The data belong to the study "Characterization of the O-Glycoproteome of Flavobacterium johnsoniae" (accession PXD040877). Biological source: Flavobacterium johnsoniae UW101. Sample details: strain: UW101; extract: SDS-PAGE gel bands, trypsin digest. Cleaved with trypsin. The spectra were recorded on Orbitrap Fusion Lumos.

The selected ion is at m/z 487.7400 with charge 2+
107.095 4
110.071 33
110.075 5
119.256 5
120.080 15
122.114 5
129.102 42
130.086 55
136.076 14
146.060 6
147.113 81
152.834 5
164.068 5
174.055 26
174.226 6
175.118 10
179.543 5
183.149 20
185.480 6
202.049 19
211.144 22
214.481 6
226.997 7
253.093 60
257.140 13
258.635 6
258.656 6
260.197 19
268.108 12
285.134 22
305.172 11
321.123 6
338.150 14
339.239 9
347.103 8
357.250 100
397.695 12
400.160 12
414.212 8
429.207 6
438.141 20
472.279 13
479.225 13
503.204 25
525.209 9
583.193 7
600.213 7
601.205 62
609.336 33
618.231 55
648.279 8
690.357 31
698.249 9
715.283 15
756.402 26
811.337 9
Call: W[Dioxidation]FHDPLK [90%]
Elemental formula: C47H63N11O12
Calculated monoisotopic mass: 973.4658 Da
Precursor error: -0.3 ppm
Matched intensity: 66%
Bond coverage: 6 of 6
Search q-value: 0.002
Protein match: Uncharacterized protein (Fjoh_2059, A5FI83)
Residues: 372-378
Taxon: Flavobacterium johnsoniae
Neutral mass: 973.465 Da
Peak assignments:
107.095 4 ?
110.071 33 immonium H
110.075 5 ?
119.256 5 ?
120.080 15 immonium F
122.114 5 ?
129.102 42 y1-H2O
130.086 55 y1-NH3
136.076 14 ?
146.060 6 ?
147.113 81 y1
152.834 5 ?
164.068 5 ?
174.055 26 ?
174.226 6 ?
175.118 10 ?
179.543 5 ?
183.149 20 internal-PL-CO
185.480 6 ?
202.049 19 ?
211.144 22 internal-PL
214.481 6 ?
226.997 7 ?
253.093 60 internal-HD
257.140 13 internal-FH-CO
258.635 6 ?
258.656 6 ?
260.197 19 y2
268.108 12 ?
285.134 22 internal-FH
305.172 11 y5^2
321.123 6 ?
338.150 14 a2
339.239 9 y3-H2O
347.103 8 ?
357.250 100 y3
397.695 12 ?
400.160 12 internal-FHD
414.212 8 ?
429.207 6 ?
438.141 20 ?
472.279 13 y4
479.225 13 parent-NH3^2
503.204 25 b3
525.209 9 ?
583.193 7 ?
600.213 7 ?
601.205 62 ?
609.336 33 y5
618.231 55 b4
648.279 8 ?
690.357 31 ?
698.249 9 ?
715.283 15 b5
756.402 26 y6
811.337 9 ?